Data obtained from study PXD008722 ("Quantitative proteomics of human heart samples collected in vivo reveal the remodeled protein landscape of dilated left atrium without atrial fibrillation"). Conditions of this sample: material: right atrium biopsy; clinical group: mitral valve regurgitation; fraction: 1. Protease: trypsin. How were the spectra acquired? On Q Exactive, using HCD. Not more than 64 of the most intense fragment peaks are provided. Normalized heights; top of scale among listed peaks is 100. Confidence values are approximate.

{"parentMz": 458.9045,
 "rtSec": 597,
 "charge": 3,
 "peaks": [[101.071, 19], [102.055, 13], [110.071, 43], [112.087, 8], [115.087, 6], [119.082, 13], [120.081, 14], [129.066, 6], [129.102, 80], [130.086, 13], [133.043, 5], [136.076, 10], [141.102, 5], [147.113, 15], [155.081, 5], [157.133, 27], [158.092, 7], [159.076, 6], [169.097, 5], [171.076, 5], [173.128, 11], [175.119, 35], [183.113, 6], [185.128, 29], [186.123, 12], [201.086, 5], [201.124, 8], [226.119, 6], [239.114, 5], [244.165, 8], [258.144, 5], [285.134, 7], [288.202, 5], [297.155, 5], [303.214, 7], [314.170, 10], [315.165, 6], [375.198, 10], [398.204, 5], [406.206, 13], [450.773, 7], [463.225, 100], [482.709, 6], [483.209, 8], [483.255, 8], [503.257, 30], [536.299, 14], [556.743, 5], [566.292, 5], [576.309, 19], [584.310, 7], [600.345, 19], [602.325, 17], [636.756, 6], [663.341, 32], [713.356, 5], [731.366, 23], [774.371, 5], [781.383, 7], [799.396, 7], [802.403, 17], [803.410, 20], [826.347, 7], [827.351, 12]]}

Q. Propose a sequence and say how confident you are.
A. GKEPATQSLGGSSR, almost certain

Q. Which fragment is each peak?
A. y1+ (175.119), y4+ (406.206), y5+ (463.225), y6+ (576.309), y7+ (663.341), b2+ (186.123), b3+ (315.165), b5+ (483.255), b8+ (799.396), y1-NH3+ (158.092), y8-NH3+ (774.371), b2-NH3+ (169.097), b3-H2O+ (297.155), b6-H2O+ (566.292), b8-H2O+ (781.383), internal-SLG (258.144), internal-PATQ (398.204), imm(Q) (101.071), imm(E) (102.055), imm(R-NH3) (112.087)
Likely also present: IAEVGAGGNK/2 at m/z 458.25, with y1+ (147.113), b2+ (185.128), b3+ (314.170), y4+ (375.198), y6+ (503.257), y7+ (602.325), y8+ (731.366), y9+ (802.403)